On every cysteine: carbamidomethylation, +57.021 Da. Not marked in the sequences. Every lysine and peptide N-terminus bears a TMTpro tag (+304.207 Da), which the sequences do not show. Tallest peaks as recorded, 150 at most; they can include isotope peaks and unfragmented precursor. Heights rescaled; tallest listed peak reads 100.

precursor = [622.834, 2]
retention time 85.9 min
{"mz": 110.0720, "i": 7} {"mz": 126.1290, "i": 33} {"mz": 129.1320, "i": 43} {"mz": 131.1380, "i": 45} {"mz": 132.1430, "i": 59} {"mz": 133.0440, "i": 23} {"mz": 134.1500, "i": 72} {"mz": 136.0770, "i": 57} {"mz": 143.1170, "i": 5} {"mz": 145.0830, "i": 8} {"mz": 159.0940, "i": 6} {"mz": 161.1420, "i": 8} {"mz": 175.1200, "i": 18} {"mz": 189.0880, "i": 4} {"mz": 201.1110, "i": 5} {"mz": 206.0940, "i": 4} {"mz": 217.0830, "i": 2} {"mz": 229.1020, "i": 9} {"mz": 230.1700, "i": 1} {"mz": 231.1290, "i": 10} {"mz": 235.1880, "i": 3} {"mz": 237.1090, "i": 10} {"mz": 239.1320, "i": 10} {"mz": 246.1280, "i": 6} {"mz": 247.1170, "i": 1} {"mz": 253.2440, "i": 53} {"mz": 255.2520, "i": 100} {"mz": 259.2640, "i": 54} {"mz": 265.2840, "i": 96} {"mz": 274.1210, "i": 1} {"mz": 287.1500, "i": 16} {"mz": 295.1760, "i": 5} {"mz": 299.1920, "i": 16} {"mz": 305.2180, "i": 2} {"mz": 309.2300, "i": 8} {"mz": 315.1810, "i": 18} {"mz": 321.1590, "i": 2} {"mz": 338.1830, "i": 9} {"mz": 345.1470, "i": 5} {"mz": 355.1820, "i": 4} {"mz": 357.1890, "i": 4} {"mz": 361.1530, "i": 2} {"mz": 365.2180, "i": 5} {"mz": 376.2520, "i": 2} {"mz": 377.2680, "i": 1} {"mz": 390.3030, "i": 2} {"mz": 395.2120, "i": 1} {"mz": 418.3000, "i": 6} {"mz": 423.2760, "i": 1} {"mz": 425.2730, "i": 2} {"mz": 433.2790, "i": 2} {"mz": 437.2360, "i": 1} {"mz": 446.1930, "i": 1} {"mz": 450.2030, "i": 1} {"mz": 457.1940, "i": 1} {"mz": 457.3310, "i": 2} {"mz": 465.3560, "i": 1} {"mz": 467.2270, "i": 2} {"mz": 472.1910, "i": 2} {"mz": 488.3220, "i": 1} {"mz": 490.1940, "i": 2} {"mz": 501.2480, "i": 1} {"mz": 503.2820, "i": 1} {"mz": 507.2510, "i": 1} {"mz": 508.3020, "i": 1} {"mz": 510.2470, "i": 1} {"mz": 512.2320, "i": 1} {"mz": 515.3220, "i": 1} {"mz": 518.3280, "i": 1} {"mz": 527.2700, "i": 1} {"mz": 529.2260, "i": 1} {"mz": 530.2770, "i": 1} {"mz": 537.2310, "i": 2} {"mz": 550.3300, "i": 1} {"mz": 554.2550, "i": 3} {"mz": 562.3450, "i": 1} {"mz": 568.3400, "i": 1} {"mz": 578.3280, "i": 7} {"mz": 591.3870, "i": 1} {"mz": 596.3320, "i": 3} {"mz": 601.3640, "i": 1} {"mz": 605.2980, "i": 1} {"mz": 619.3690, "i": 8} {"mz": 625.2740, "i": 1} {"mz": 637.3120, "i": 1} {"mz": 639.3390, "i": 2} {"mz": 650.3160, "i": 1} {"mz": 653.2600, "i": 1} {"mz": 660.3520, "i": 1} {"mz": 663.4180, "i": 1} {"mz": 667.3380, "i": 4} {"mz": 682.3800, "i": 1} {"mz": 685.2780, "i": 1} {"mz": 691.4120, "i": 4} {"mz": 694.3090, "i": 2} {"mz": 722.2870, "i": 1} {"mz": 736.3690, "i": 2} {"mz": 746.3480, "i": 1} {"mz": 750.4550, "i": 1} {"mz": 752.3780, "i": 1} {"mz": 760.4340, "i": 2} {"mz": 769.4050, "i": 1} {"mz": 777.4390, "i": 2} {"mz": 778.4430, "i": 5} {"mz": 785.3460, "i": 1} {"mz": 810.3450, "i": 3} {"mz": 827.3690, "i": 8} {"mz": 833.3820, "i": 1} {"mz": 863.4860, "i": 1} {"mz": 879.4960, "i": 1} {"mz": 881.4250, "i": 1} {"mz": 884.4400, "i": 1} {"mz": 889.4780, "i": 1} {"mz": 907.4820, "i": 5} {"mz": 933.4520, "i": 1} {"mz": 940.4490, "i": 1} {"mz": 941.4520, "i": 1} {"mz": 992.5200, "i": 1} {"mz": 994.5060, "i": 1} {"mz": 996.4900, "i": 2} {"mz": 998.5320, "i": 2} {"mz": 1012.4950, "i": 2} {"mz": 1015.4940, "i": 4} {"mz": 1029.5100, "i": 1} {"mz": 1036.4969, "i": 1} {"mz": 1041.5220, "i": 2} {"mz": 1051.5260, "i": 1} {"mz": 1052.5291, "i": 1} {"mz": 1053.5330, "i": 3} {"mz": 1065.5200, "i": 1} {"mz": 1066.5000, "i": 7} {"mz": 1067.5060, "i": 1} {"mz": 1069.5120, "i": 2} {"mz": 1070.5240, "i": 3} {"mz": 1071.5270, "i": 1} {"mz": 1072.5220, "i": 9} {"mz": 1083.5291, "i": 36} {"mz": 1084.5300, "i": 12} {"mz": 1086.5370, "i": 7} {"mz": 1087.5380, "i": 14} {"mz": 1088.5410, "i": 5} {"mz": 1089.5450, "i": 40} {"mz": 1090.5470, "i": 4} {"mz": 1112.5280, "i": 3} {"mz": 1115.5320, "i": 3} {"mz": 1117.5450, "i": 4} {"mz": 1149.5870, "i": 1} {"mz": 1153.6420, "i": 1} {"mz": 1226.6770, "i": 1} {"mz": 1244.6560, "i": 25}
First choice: ICLSEYR (probable, 85%)
Modified residues: only the fixed ones
Share of listed intensity explained: 38%
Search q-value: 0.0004
Cleavage: one end was not made by the enzyme
Residues whose order the peaks leave open: none
Peak assignments: 134.15 tag reporter, 132.14 tag reporter, 136.08 imm. Y, 131.14 tag reporter, 129.13 tag reporter, 126.13 tag reporter, 1244.66 precursor, 133.04 imm. C(cam), 175.12 y1, 338.18 y2, 827.37 y6, 578.33 b2, 418.30 b1, 778.44 b4, 907.48 b5, 667.34 y5, 691.41 b3, 554.26 y4, 810.35 y6-NH3, 760.43 b4-H2O, 321.16 y2-NH3, 467.23 y3, 390.30 a1, 537.23 y4-NH3, 889.48 b5-H2O, 879.50 a5, 450.20 y3-NH3, 663.42 a3, 1052.53 b6-H2O, 550.33 a2, 650.32 y5-NH3

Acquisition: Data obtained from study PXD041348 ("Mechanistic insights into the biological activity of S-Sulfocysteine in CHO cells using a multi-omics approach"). In terms of species, the sample is from Cricetulus griseus. The sample: run type: fraction series; strain: CHO-K1 GS; material: cells; extract: tryptic peptides, high pH reversed-phase fraction; fraction: fraction 3. Peptides were produced with trypsin as the protease. The instrument was timsTOF Pro.